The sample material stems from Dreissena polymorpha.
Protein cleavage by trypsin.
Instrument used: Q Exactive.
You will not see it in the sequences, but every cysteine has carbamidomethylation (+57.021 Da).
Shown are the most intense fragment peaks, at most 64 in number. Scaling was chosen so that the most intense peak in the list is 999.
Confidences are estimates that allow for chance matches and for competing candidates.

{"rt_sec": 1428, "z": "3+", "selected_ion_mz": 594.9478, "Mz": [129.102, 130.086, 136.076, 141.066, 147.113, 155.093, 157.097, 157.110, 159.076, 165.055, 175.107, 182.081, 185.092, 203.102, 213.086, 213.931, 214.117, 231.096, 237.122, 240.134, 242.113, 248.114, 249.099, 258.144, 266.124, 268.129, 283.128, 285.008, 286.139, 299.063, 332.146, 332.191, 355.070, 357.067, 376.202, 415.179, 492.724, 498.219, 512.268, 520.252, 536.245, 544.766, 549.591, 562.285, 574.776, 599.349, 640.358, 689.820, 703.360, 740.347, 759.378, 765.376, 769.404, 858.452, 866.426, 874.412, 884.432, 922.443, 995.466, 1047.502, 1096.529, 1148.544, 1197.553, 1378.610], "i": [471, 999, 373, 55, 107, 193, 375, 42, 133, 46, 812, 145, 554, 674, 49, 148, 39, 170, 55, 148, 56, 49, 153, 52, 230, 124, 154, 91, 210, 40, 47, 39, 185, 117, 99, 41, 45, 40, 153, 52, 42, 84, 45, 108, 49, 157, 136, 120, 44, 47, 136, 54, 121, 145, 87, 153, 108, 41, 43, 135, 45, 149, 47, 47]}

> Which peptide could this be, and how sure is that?
TTTTTETYDEKKTTY - very high, 99%

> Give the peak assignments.
136.076 = imm. Y; 175.107 = a2+; 182.081 = y1+; 185.092 = b2-H2O+; 203.102 = b2+; 213.086 = internal-TE-H2O; 231.096 = internal-TE; 240.134 = internal-EK-H2O; 258.144 = internal-EK; 283.128 = y2+; 286.139 = b3-H2O+; 332.146 = internal-TTE; 376.202 = y6-H2O++; 512.268 = y4+; 574.776 = y9++; 689.820 = y11++; 740.347 = y12++; 769.404 = y6+; 866.426 = y7-H2O+; 884.432 = y7+; 1047.502 = y8+; 1148.544 = y9+

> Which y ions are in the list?
y1, y2, y4, y6, y7, y8, y9, y11 and y12.

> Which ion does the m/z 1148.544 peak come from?
For m/z 1148.544, the assignment is y9+: the last 9 residues (TYDEKKTTY), charge 1+.

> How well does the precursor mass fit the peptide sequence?
Theoretical m/z = 594.9475, thus error = +0.5 ppm.